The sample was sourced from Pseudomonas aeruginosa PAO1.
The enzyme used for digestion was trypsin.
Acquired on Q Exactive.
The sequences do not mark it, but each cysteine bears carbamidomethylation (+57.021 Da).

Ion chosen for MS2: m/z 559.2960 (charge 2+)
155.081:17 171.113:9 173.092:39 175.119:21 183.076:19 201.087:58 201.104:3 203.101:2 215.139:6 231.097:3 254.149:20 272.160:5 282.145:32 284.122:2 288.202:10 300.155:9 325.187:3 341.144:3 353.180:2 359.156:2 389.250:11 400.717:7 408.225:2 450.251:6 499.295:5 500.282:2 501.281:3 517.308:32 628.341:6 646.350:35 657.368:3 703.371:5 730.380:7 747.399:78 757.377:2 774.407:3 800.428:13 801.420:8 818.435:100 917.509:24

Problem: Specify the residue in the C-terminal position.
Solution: Arginine [R].

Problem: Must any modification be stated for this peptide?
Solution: No, nothing to report.

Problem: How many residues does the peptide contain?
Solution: 10 residues long.

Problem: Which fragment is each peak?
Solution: y1 +R at 175.119; y2 +I at 288.202; y3 +T at 389.250; y4 +Q at 517.308; y5 +E at 646.350; y6 +T at 747.399; y7 +A at 818.435; y8 +V at 917.509; b2 +EA at 201.087; b3 +V at 300.155; y4-H2O at 499.295; y4-NH3 at 500.282; y5-H2O at 628.341; y7-H2O at 800.428; y7-H2O(2+) at 400.717; y8-H2O(2+) at 450.251; b2-H2O at 183.076; b3-H2O at 282.145; b4-H2O at 353.180; a2 at 173.092; a3 at 272.160; internal-AV at 171.113; internal-TE-CO at 203.101; internal-TI at 215.139; internal-TE at 231.097; internal-TEQ-H2O at 341.144; internal-TEQ at 359.156

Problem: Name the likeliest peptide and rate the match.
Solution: EAVATEQTIR
Chance of being right: 0.99